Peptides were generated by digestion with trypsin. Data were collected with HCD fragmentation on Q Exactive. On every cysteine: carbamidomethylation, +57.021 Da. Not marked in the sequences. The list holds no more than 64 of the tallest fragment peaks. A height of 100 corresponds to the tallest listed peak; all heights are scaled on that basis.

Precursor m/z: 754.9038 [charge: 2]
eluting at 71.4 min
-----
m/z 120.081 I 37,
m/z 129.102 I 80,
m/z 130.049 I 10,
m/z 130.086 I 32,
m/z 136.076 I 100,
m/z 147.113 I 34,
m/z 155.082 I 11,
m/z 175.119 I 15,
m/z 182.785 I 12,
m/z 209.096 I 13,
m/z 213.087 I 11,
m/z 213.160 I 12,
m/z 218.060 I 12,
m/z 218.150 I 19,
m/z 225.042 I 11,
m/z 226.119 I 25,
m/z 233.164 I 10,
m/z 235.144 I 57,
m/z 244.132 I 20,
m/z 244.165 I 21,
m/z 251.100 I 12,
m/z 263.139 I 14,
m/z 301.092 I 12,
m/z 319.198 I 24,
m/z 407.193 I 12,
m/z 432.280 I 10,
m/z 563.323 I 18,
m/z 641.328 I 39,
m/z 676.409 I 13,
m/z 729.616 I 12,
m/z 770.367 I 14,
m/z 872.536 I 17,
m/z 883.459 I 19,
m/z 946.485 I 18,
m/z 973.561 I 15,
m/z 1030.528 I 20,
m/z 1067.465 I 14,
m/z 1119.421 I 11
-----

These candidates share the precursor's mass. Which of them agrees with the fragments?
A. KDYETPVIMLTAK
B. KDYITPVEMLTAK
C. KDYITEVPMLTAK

Option A: KDYETPVIMLTAK. How many b and y ions match? 11 for A, 8 for B and 8 for C.

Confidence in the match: 0.99
Assigned peaks:
  129.102 y1-H2O
  130.086 y1-NH3
  136.076 imm. Y
  147.113 y1
  213.160 VI internal
  218.150 y2
  226.119 b2-H2O
  244.132 b2
  319.198 y3
  407.193 b3
  432.280 y4
  563.323 y5
  676.409 y6
  872.536 y8
  946.485 b8
  973.561 y9